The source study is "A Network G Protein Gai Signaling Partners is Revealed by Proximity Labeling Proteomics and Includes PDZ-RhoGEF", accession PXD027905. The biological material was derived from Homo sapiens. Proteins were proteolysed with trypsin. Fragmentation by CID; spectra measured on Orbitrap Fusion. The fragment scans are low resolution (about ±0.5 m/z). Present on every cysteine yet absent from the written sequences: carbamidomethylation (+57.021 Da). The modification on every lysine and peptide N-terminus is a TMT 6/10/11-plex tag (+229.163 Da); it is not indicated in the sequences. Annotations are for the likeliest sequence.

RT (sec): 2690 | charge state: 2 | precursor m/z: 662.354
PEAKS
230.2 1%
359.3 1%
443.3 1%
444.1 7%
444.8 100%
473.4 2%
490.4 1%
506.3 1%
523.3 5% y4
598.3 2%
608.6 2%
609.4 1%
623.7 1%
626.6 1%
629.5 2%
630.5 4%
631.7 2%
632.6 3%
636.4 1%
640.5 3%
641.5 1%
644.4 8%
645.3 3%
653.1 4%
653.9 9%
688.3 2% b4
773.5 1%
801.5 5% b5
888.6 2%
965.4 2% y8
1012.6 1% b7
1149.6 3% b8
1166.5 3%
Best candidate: ETNNIPNHR
Estimated confidence: 90%
Theoretical neutral mass: 1322.6894 Da
Explained intensity: 10%
Bonds covered: 5 of 8
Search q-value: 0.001
Protein match: Pleckstrin homology domain-containing family A member 5 (PLEKHA5, Q9HAU0)
Position in protein: 289-297
Neutral mass: 1322.693 Da
Order taken from the database: T2-N4, P6-N7